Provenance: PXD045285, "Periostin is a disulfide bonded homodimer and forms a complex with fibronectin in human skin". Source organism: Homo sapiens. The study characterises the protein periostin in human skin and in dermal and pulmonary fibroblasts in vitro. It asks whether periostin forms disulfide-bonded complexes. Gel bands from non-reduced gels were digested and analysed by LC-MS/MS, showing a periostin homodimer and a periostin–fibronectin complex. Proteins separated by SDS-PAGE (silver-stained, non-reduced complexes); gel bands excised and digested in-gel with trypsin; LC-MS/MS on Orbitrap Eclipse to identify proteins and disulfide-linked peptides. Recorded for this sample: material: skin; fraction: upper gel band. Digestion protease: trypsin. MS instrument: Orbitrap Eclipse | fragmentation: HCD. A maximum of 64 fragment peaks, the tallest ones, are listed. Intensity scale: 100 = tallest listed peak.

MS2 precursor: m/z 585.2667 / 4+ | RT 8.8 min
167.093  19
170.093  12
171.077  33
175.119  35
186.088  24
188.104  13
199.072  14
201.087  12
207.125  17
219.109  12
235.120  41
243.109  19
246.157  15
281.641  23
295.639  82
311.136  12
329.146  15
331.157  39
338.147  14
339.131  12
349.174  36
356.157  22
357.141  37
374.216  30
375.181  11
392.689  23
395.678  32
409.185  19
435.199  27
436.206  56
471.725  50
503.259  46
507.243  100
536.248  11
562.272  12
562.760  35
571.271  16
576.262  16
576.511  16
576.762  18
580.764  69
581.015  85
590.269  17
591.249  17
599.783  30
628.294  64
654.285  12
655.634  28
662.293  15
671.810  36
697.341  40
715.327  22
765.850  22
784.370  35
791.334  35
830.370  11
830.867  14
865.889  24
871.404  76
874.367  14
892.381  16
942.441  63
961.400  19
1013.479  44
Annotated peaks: y1 +R = 175.119; y2 +A = 246.157; y3 +Q = 374.216; y4 +E = 503.259; y5 +H[Carbamidomethyl] = 697.341; y5(2+) = 349.174; y6 +S = 784.370; y6(2+) = 392.689; y7 +S = 871.404; y7(2+) = 436.206; y8 +A = 942.441; y8(2+) = 471.725; y9 +A = 1013.479; y9(2+) = 507.243; y10(2+) +Q = 571.271; y11(2+) +G = 599.783; y12(2+) +G = 628.294; y13(2+) +S = 671.810; y14(2+) +S = 715.327; y15(2+) +T = 765.850; y16(2+) +E = 830.370; y17(2+) +A = 865.889; y19(3+) +PH = 655.634; y10-H2O(2+) = 562.272; y10-NH3(2+) = 562.760; b2-NH3 = 199.072; b4-H2O = 356.157; b4-NH3 = 357.141; b6-H2O = 590.269; b6-NH3 = 591.249; b6-H2O(2+) = 295.639; b7-NH3 = 662.293; b7-H2O(2+) = 331.157; b8-NH3 = 791.334; b8-H2O(2+) = 395.678; b9-NH3 = 892.381; b14-H2O(2+) = 654.285; a2 = 188.104; precursor-H2O(4+) = 580.764; precursor-NH3(4+) = 581.015; internal GQ = 186.088; internal AE = 201.087; internal PH-CO = 207.125; internal PH = 235.120; internal GGQ = 243.109; internal EQA-H2O = 311.136; internal EQA = 329.146; internal HAE = 338.147; internal PHAE = 435.199; internal PHAET = 536.248; y16(2+) 13C = 830.867
Interpretation: QSGTPHAETSSGGQAASSH[Carbamidomethyl]EQAR [90%]
Elemental formula: C91H144N34O39
Precursor mass error: +2.0 ppm
Intensity explained: 88%
Bond coverage: 18 of 22
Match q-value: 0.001
Organism: Homo sapiens
Measured neutral mass: 2337.038 Da